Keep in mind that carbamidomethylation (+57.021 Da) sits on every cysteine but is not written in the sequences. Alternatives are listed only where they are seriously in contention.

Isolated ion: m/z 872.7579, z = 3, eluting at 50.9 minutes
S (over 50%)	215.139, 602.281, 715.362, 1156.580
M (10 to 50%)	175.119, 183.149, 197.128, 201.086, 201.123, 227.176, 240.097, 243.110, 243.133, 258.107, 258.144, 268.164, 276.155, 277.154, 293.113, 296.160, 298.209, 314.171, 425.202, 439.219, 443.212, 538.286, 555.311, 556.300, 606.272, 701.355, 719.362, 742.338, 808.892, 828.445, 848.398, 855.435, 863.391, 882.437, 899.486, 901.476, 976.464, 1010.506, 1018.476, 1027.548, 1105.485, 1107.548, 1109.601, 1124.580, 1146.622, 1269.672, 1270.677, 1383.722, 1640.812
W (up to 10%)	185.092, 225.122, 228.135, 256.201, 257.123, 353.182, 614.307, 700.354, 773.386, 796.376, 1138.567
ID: EIAELYEQEQNLEQAIIYYEK (prob. 90%)
PTMs: none; Elemental formula: C118H178N26O41; Mass error: -4.7 ppm; Share of listed intensity explained: 76%; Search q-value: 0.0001; Measured neutral mass: 2615.252 Da; Order not shown by the fragments: E1-I2, E20-K21
Fragment annotation:
int. AE: 201.086
a2+: 215.139
b2-H2O+: 225.122
int. II: 227.176
int. NL: 228.135
int. EQ-H2O: 240.097
int. QN: 243.110
b2+: 243.133
int. EQ: 258.107
y2-H2O+: 258.144
y2+: 276.155
int. LY: 277.154
int. YE: 293.113
b3-H2O+: 296.160
b3+: 314.171
b4-H2O+: 425.202
y3+: 439.219
b4+: 443.212
b5-H2O+: 538.286
b5+: 556.300
y4+: 602.281
b6-H2O+: 701.355
y5+: 715.362
b6+: 719.362
y6+: 828.445
b7+: 848.398
y7+: 899.486
b8+: 976.464
y8-NH3+: 1010.506
y8+: 1027.548
b9+: 1105.485
y9-H2O+: 1138.567
y9+: 1156.580
y10+: 1269.672
y10+ M+1: 1270.677
y11+: 1383.722
y13+: 1640.812

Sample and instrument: Organism of origin: Nicotiana benthamiana. The proteins were cleaved with trypsin. Tandem mass spectra were obtained on Q Exactive by means of HCD fragmentation.